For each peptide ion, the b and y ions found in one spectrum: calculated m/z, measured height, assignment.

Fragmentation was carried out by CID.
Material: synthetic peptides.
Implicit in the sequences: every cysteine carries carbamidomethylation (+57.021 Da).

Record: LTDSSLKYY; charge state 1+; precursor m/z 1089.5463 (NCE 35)
ion 345.145: 2 <y2>
ion 417.198: 1 <b4>
ion 473.239: 12 <y3>
ion 504.230: 4 <b5>
ion 586.324: 4 <y4>
ion 617.314: 15 <b6>
ion 673.356: 2 <y5>
ion 745.409: 14 <b7>
ion 760.388: 9 <y6>
ion 875.415: 3 <y7>
ion 908.472: 100 <b8>
ion 976.462: 2 <y8>

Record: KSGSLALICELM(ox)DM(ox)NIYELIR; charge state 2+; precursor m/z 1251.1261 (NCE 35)
ion 530.330: 4 <y4>
ion 657.393: 7 <b7>
ion 693.393: 14 <y5>
ion 770.477: 18 <b8>
ion 806.477: 4 <y6>
ion 920.520: 7 <y7>
ion 930.508: 4 <b9>
ion 1059.550: 7 <b10>
ion 1067.555: 25 <y8>
ion 1172.634: 11 <b11>
ion 1182.582: 11 <y9>
ion 1187.079: 100 <y20++>
ion 1329.618: 7 <y10>
ion 1434.697: 21 <b13>
ion 1442.702: 7 <y11>
ion 1571.744: 7 <y12>
ion 1731.775: 25 <y13>
ion 1808.859: 4 <b16>
ion 1844.859: 11 <y14>
ion 1957.943: 7 <y15>

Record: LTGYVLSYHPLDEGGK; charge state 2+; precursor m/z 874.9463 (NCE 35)
ion 261.156: 3 <y3>
ion 390.198: 24 <y4>
ion 435.224: 4 <b4>
ion 505.225: 13 <y5>
ion 508.246: 2 <y9++>
ion 517.769: 3 <b9++>
ion 534.292: 13 <b5>
ion 551.762: 2 <y10++>
ion 566.295: 1 <b10++>
ion 608.304: 6 <y11++>
ion 618.309: 9 <y6>
ion 622.837: 2 <b11++>
ion 647.376: 11 <b6>
ion 657.838: 10 <y12++>
ion 680.351: 2 <b12++>
ion 715.362: 100 <y7>
ion 734.408: 6 <b7>
ion 739.370: 10 <y13++>
ion 744.872: 3 <b13++>
ion 767.880: 21 <y14++>
ion 773.383: 7 <b14++>
ion 801.894: 12 <b15++>
ion 818.404: 20 <y15++>
ion 852.421: 75 <y8>
ion 897.472: 8 <b8>
ion 1015.484: 39 <y9>
ion 1034.531: 53 <b9>
ion 1102.516: 77 <y10>
ion 1131.583: 2 <b10>
ion 1215.600: 54 <y11>
ion 1244.667: 8 <b11>
ion 1314.669: 14 <y12>
ion 1359.694: 30 <b12>
ion 1488.737: 11 <b13>
ion 1534.754: 2 <y14>
ion 1545.758: 4 <b14>
ion 1602.780: 5 <b15>

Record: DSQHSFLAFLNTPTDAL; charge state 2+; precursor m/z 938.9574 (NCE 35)
ion 468.184: 4 <b4>
ion 516.266: 56 <y5>
ion 517.241: 10 <b9++>
ion 555.216: 3 <b5>
ion 617.314: 31 <y6>
ion 681.328: 5 <b12++>
ion 702.284: 11 <b6>
ion 729.854: 3 <b13++>
ion 731.357: 21 <y7>
ion 773.899: 3 <y14++>
ion 780.378: 4 <b14++>
ion 815.368: 42 <b7>
ion 837.892: 16 <b15++>
ion 844.441: 71 <y8>
ion 873.410: 55 <b16++>
ion 881.444: 17 <y16++>
ion 886.405: 79 <b8>
ion 991.509: 45 <y9>
ion 1033.474: 100 <b9>
ion 1062.547: 25 <y10>
ion 1146.558: 62 <b10>
ion 1175.631: 11 <y11>
ion 1260.601: 40 <b11>
ion 1322.699: 2 <y12>
ion 1361.648: 67 <b12>
ion 1546.790: 1 <y14>
ion 1559.749: 1 <b14>

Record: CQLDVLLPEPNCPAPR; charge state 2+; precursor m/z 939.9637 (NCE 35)
ion 272.172: 2 <y2>
ion 402.181: 4 <b3>
ion 440.262: 2 <y4>
ion 517.208: 2 <b4>
ion 519.245: 1 <y9++>
ion 600.292: 7 <y5>
ion 616.276: 5 <b5>
ion 681.864: 3 <y12++>
ion 714.335: 3 <y6>
ion 729.360: 11 <b6>
ion 739.377: 4 <y13++>
ion 811.388: 15 <y7>
ion 842.444: 51 <b7>
ion 859.948: 5 <y15++>
ion 1037.483: 100 <y9>
ion 1068.539: 6 <b9>
ion 1150.567: 19 <y10>
ion 1165.592: 2 <b10>
ion 1263.651: 11 <y11>
ion 1279.635: 4 <b11>
ion 1362.720: 2 <y12>
ion 1439.666: 1 <b12>
ion 1477.747: 2 <y13>
ion 1590.831: 1 <y14>
ion 1607.756: 2 <b14>
ion 1704.808: 2 <b15>

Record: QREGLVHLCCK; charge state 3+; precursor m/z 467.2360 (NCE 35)
ion 147.113: 2 <y1>
ion 285.167: 2 <b2>
ion 290.633: 2 <y4++>
ion 292.661: 2 <b5++>
ion 307.143: 8 <y2>
ion 342.195: 1 <b6++>
ion 359.162: 100 <y5++>
ion 408.696: 14 <y6++>
ion 410.725: 46 <b7++>
ion 414.210: 5 <b3>
ion 467.174: 2 <y3>
ion 471.231: 2 <b4>
ion 493.749: 12 <y8++>
ion 547.282: 14 <b9++>
ion 558.270: 6 <y9++>
ion 580.258: 79 <y4>
ion 584.315: 28 <b5>
ion 627.298: 33 <b10++>
ion 636.321: 23 <y10++>
ion 683.383: 60 <b6>
ion 717.317: 36 <y5>
ion 816.385: 2 <y6>
ion 820.442: 3 <b7>
ion 933.526: 2 <b8>

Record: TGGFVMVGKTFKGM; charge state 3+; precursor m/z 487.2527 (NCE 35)
ion 159.076: 5 <b2>
ion 216.098: 3 <b3>
ion 335.175: 3 <y3>
ion 356.197: 3 <y6++>
ion 363.166: 2 <b4>
ion 384.707: 2 <y7++>
ion 434.241: 7 <y8++>
ion 439.234: 1 <b9++>
ion 462.235: 5 <b5>
ion 499.762: 6 <y9++>
ion 549.296: 20 <y10++>
ion 563.292: 1 <b11++>
ion 583.291: 3 <y5>
ion 593.275: 24 <b6>
ion 622.830: 24 <y11++>
ion 627.339: 1 <b12++>
ion 651.341: 100 <y12++>
ion 655.850: 1 <b13++>
ion 679.852: 63 <y13++>
ion 692.344: 2 <b7>
ion 768.407: 3 <y7>

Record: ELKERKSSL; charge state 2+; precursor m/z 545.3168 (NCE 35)
ion 424.253: 50 <y7++>
ion 434.261: 8 <y4>
ion 479.769: 100 <b8++>
ion 480.795: 75 <y8++>
ion 500.271: 25 <b4>
ion 590.362: 33 <y5>
ion 719.405: 25 <y6>
ion 784.468: 8 <b6>
ion 847.500: 8 <y7>

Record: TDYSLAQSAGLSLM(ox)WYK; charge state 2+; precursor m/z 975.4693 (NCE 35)
ion 310.176: 3 <y2>
ion 380.145: 1 <b3>
ion 467.177: 1 <b4>
ion 496.255: 19 <y3>
ion 580.261: 12 <b5>
ion 643.291: 29 <y4>
ion 650.324: 1 <y11++>
ion 651.298: 11 <b6>
ion 685.842: 3 <y12++>
ion 756.375: 31 <y5>
ion 779.357: 20 <b7>
ion 785.900: 4 <y14++>
ion 843.407: 96 <y6>
ion 866.389: 17 <b8>
ion 867.432: 15 <y15++>
ion 937.426: 29 <b9>
ion 956.491: 24 <y7>
ion 994.448: 8 <b10>
ion 1013.512: 100 <y8>
ion 1084.550: 53 <y9>
ion 1107.532: 43 <b11>
ion 1171.582: 73 <y10>
ion 1194.564: 13 <b12>
ion 1299.640: 44 <y11>
ion 1307.648: 11 <b13>
ion 1370.677: 55 <y12>
ion 1454.683: 21 <b14>
ion 1483.761: 7 <y13>
ion 1570.793: 5 <y14>
ion 1640.762: 9 <b15>
ion 1803.826: 15 <b16>

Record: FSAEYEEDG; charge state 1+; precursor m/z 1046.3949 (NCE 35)
ion 435.187: 3 <b4>
ion 449.151: 2 <y4>
ion 598.251: 14 <b5>
ion 612.215: 14 <y5>
ion 727.293: 28 <b6>
ion 741.257: 7 <y6>
ion 812.294: 11 <y7>
ion 856.336: 46 <b7>
ion 899.326: 2 <y8>
ion 971.363: 100 <b8>

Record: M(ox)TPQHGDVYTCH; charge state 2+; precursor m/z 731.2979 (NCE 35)
ion 249.090: 2 <b2>
ion 316.107: 7 <y2>
ion 417.155: 13 <y3>
ion 441.692: 6 <b8++>
ion 474.202: 2 <b4>
ion 580.218: 22 <y4>
ion 607.256: 100 <y10++>
ion 611.261: 13 <b5>
ion 653.763: 13 <b11++>
ion 657.780: 10 <y11++>
ion 668.282: 12 <b6>
ion 679.287: 19 <y5>
ion 783.309: 19 <b7>
ion 794.314: 5 <y6>
ion 851.335: 25 <y7>
ion 882.377: 19 <b8>
ion 988.394: 16 <y8>
ion 1045.441: 21 <b9>
ion 1116.453: 1 <y9>
ion 1146.488: 9 <b10>
ion 1213.505: 18 <y10>
ion 1306.519: 16 <b11>